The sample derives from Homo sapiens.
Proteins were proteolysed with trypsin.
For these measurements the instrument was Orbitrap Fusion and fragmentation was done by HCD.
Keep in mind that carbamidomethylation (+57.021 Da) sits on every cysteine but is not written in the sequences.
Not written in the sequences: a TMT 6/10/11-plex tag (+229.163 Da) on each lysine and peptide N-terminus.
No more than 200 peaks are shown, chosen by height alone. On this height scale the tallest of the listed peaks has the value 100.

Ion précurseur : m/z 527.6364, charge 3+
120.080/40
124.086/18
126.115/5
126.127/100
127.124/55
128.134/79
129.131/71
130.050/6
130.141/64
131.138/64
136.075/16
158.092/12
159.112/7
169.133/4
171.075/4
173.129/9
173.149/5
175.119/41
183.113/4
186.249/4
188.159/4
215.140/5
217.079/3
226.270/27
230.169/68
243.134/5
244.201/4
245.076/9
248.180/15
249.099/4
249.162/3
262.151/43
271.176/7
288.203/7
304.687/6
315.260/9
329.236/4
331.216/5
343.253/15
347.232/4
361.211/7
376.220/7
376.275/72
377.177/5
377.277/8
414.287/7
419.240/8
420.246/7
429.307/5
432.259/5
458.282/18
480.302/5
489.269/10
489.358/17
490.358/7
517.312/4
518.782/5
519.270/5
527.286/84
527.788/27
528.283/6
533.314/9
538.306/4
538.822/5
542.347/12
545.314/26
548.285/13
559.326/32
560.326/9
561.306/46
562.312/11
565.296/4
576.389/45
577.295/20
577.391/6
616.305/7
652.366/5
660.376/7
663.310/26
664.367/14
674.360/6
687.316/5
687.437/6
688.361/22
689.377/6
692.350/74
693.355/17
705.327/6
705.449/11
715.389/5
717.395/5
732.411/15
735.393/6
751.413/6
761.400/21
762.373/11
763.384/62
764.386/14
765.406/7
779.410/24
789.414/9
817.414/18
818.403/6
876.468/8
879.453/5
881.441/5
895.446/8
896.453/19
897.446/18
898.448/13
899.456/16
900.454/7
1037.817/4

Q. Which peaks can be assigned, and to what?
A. 126.12 is reporter ion, 126.13 is reporter ion, 127.12 is reporter ion, 128.13 is reporter ion, 129.13 is reporter ion, 130.14 is reporter ion, 131.14 is reporter ion, 230.17 is whole tag, 331.22 is b1, 376.28 is y1, 377.28 is y1 iso1, 432.26 is b2, 489.36 is y2, 490.36 is y2 iso1, 533.31 is a3, 561.31 is b3, 562.31 is b3 iso1, 576.39 is y3, 577.39 is y3 iso1, 692.35 is b4, 693.36 is b4 iso1, 735.39 is a5, 763.38 is b5, 764.39 is b5 iso1, 876.47 is b6

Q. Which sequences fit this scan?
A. TTEMALESLK
Certainty: 0.99
Also possible: n/a

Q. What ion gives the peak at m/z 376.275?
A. The signal at m/z 376.275 corresponds to y1, namely the last residue (K), charge 1+.

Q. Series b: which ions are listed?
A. b1, b2, b3, b4, b5 and b6.

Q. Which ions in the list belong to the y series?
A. y1, y2 and y3.